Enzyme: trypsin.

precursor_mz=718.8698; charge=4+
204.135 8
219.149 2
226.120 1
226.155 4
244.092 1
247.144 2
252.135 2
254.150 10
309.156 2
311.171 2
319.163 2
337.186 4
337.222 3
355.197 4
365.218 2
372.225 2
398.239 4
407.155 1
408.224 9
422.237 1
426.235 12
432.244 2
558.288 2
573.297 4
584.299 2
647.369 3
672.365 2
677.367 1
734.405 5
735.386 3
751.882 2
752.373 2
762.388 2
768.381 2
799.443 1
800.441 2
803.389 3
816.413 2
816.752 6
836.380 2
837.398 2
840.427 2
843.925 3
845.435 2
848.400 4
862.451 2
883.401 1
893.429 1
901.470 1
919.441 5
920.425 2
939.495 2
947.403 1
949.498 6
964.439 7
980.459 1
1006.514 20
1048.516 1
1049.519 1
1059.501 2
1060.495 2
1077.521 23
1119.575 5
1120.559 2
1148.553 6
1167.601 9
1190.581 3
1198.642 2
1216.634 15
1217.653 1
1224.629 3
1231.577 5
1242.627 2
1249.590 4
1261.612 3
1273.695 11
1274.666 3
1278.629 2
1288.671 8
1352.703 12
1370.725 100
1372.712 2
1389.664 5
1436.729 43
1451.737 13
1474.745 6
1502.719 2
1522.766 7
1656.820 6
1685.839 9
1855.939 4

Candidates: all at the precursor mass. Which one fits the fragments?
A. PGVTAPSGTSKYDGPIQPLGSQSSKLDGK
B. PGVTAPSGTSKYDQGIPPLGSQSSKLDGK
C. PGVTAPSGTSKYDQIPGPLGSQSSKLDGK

Best fit: C

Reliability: secure
Fragment annotation:
204.135: y2
226.155: a3
244.092: internal-DQ
252.135: internal-PGP
254.150: b3
319.163: y3
337.186: b4-H2O
355.197: b4
365.218: internal-IPGP
398.239: a5
407.155: internal-YDQ
408.224: b5-H2O
422.237: internal-PGPLG
426.235: b5
432.244: y4
558.288: internal-PSGTSK
647.369: y6
677.367: y14-NH3++
734.405: y7
751.882: b15++
768.381: b9
816.413: y24+++
837.398: b10-H2O
845.435: y8-NH3
862.451: y8
949.498: y9
1006.514: y10
1148.553: b24-NH3++
1198.642: y12-H2O
1216.634: y12
1261.612: b13
1273.695: y13
1352.703: y14-H2O
1370.725: y14
1389.664: b14
1436.729: prec++
1474.745: a15
1502.719: b15
1656.820: b17